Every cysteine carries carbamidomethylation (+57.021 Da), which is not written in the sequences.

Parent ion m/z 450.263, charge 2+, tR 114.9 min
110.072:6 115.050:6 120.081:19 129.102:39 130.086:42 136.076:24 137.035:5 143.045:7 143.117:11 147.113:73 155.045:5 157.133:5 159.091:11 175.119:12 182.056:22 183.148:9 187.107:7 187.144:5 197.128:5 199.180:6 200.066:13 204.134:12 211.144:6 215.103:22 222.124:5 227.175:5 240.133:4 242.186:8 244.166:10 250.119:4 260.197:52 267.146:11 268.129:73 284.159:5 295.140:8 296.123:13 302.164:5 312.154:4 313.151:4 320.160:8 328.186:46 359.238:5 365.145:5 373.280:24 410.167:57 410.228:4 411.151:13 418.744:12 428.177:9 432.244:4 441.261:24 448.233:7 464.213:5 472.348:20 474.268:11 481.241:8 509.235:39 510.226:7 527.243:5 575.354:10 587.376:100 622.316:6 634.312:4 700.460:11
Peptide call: (+27.99)-NGLDVLLK, 70%
Observed mass: 898.511 Da
Explained peaks: 115.050 = a1; 129.102 = y1-H2O; 130.086 = y1-NH3; 143.045 = b1; 147.113 = y1; 182.056 = b2-H2O; 187.107 = int. DV-CO; 199.180 = int. LL-CO; 200.066 = b2; 215.103 = int. DV; 227.175 = int. LL; 242.186 = y2-H2O; 260.197 = y2; 295.140 = b3-H2O; 296.123 = b3-NH3; 313.151 = b3; 328.186 = int. LDV; 373.280 = y3; 410.167 = b4-H2O; 411.151 = b4-NH3; 428.177 = b4; 441.261 = prec-H2O++; 472.348 = y4; 509.235 = b5-H2O; 527.243 = b5; 587.376 = y5; 622.316 = b6-H2O; 700.460 = y6

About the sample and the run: The sample material stems from Mus musculus. Recorded for this sample: genotype: wild type; material: spleen; extract: integral membrane fraction (carbonate-extracted); time: adult. Cleavage enzyme: trypsin.